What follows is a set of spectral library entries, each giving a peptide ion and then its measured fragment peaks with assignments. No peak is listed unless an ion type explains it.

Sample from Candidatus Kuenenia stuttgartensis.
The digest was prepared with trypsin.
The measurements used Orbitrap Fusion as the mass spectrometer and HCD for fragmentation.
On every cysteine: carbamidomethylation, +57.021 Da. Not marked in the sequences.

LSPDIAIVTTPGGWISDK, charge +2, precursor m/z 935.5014
-----
201.125=8 = b2
213.088=34 = int PD
298.178=11 = b3
298.214=4 = int IAI
300.120=8 = int SPD
326.173=35 = int PDI
349.174=11 = y3
385.210=5 = a4
385.247=5 = int AIVT
397.210=39 = int PDIA
398.184=6 = int PGGW
413.205=13 = b4
462.258=10 = y4
498.295=7 = a5
508.279=4 = b5-18
510.295=26 = int PDIAI
511.269=7 = int PGGWI
526.290=10 = b5
569.332=7 = a6
579.317=11 = b6-18
597.327=29 = b6
609.364=11 = int PDIAIV
648.338=5 = y5
682.417=5 = a7
692.401=6 = b7-18
705.360=5 = y6
710.412=15 = b7
762.382=5 = y7
809.481=6 = b8
841.425=5 = y8-18
859.435=100 = y8
942.472=4 = y9-18
960.483=36 = y9
1043.521=4 = y10-18
1061.531=82 = y10
1160.600=94 = y11
1273.685=47 = y12
1344.722=47 = y13
-----
Confidence: 99%

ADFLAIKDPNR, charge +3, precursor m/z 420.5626
-----
120.082=65 = F immonium
157.134=14 = int LA-28
158.093=3 = y1-17
159.077=9 = a2
175.120=14 = y1
185.130=6 = int LA
187.072=10 = b2
233.166=22 = int FL-28
235.109=15 = int DF-28
261.161=11 = int FL
263.104=12 = int DF
272.137=2 = y2-17
306.660=3 = y5-17(2+)
315.174=10 = y5(2+)
332.199=8 = int FLA
334.141=3 = b3
357.214=2 = int IKD
368.206=3 = y3-18
369.190=7 = y3-17
371.716=4 = y6(2+)
376.189=7 = int DFL
386.217=100 = y3
407.234=7 = y7(2+)
428.253=3 = int AIKD
447.226=5 = b4
463.776=4 = y8(2+)
501.244=17 = y4
629.340=25 = y5
742.425=15 = y6
813.462=21 = y7
926.547=4 = y8
-----
Confidence: 99%

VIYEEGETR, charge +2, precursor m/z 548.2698
-----
136.077=11 = Y immonium
175.120=2 = y1
185.166=48 = a2
213.161=17 = b2
249.161=2 = int IY-28
265.120=6 = int YE-28
276.168=8 = y2
277.156=1 = int IY
293.115=6 = int YE
376.225=2 = b3
422.158=1 = int YEE
442.195=2 = y7(2+)
462.233=12 = y4
573.266=2 = y5-18
591.276=25 = y5
702.309=3 = y6-18
720.320=25 = y6
865.373=2 = y7-18
866.355=1 = y7-17
883.384=100 = y7
996.469=7 = y8
-----
Confidence: 99%